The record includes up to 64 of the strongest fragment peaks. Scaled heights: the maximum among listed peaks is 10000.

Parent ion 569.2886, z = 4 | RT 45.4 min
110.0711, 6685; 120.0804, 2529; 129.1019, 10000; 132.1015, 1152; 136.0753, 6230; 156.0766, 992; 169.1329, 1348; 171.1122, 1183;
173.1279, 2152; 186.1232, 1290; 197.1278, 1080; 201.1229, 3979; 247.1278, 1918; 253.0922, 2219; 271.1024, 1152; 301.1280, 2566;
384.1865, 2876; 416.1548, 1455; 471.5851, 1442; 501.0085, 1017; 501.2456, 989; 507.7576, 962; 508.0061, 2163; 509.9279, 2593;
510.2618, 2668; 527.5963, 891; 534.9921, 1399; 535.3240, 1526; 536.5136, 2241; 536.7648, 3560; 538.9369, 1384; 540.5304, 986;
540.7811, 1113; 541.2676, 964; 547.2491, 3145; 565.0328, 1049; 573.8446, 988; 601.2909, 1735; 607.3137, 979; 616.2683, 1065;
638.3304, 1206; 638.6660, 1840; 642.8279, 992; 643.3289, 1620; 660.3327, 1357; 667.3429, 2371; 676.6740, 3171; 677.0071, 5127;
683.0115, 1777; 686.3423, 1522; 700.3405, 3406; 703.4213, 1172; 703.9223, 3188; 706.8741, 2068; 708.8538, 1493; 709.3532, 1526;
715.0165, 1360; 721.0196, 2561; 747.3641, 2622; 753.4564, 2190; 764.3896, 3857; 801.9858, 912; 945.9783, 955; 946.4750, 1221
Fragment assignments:
y1: 132.1015
y2: 247.1278
y3: 384.1865
y4: 547.2491
y5: 660.3327
y6: 747.3641
y17 4+: 540.5304
b5: 601.2909
b11 2+: 700.3405
b12 2+: 764.3896
b12 3+: 509.9279
b13 3+: 538.9369
b15 2+: 945.9783
b16 3+: 676.6740
b17 3+: 715.0165
a2: 201.1229
prec-NH3 4+: 565.0328
int(YHD): 416.1548
int(SLYH): 501.2456
imm(H): 110.0711
imm(Y): 136.0753
b12 3+ M+1: 510.2618
y17 4+ M+1: 540.7811
b16 3+ M+1: 677.0071
b15 2+ M+1: 946.4750
Top hit: DIRSEYKRMYGKSLYHDI (prob. 90%)
Mods: none
Elemental formula: C101H156N28O30S
Calculated monoisotopic mass: 2273.1263 Da
Precursor mass error: -0.4 ppm
Bonds covered: 9 of 17
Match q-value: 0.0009
Source protein: Annexin A11 (ANXA11, P50995)
Position in protein: 468-485
Organism: Homo sapiens
Residues whose order the peaks leave open: I2-E5, Y6-G11

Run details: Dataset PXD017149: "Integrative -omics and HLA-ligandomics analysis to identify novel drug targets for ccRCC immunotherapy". Sample source (organism): Homo sapiens. Enzyme: none (no digestion step). Mass spectrometer: LTQ Orbitrap. Fragmentation method: HCD.